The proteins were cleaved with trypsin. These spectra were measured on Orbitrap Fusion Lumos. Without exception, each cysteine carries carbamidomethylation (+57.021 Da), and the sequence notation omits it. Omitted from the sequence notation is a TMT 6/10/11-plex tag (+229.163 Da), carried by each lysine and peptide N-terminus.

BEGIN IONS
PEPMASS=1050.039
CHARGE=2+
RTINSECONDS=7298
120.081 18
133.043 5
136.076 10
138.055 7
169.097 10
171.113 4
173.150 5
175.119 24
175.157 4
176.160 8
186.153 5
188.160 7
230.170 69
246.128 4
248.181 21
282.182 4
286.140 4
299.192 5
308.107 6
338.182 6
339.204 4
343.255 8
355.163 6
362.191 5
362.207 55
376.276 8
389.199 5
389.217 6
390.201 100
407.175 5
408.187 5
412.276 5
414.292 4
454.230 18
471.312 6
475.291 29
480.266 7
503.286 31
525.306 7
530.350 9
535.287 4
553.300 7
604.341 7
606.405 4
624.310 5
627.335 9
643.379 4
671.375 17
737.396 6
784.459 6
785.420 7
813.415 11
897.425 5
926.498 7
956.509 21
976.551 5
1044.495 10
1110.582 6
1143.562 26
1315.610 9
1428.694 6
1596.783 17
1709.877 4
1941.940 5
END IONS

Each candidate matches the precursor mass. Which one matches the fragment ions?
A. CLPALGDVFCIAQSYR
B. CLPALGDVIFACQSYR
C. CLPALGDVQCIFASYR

A, that is, CLPALGDVFCIAQSYR.

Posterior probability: 99%
Labelled peaks:
m/z 175.12: y1
m/z 338.18: y2
m/z 624.31: y5
m/z 737.40: y6
m/z 897.43: y7
m/z 1044.50: y8
m/z 1143.56: y9
m/z 1315.61: y11
m/z 1428.69: y12
m/z 1596.78: y14
m/z 1709.88: y15
m/z 390.20: b1
m/z 503.29: b2
m/z 671.38: b4
m/z 784.46: b5
m/z 956.51: b7
m/z 408.19: y3-NH3
m/z 362.21: a1
m/z 475.29: a2
m/z 643.38: a4
m/z 169.10: internal-PA
m/z 171.11: internal-LG
m/z 282.18: internal-LPA
m/z 286.14: internal-LGD
m/z 308.11: internal-FC
m/z 339.20: internal-PALG
m/z 407.18: internal-VFC
m/z 454.23: internal-PALGD
m/z 553.30: internal-PALGDV
m/z 120.08: immonium F
m/z 133.04: immonium C(cam)
m/z 136.08: immonium Y
m/z 230.17: cleaved tag